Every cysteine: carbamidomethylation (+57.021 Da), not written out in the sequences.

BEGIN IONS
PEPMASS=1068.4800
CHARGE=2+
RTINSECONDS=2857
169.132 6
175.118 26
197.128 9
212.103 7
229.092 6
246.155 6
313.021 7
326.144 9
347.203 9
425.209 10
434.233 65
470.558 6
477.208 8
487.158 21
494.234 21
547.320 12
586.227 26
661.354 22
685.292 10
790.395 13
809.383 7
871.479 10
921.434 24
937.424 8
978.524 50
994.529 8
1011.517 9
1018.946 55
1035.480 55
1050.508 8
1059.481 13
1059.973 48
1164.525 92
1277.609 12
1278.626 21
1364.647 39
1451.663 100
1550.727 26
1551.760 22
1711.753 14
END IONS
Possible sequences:
  VPNN(+0.98)CVSSIENMENISTAR [0.50]
  VPN(+0.98)NCVSSIENMENISTAR [0.40]
Localization is not certain.
Protein match: RUN domain-containing protein 3A (RUNDC3A, Q59EK9)
Residues: 104-122
Organism: Homo sapiens
Precursor neutral mass: 2134.945 Da
Matched peaks (best match):
a2	169.132
y1	175.118
b2	197.128
internal PN	212.103
y2	246.155
y3	347.203
y4	434.233
internal PNN(+0.98)C	487.158
y5	547.320
b5	586.227
y6	661.354
b6	685.292
y7	790.395
y8	921.434
y18++	1018.946
y9	1035.480
prec-H2O++	1059.481
prec-NH3++	1059.973
y10	1164.525
y11	1277.609
y12	1364.647
y13	1451.663
y14	1550.727

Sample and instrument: The specimen is from Homo sapiens. Cleavage enzyme: trypsin. Precursor fragmentation: HCD.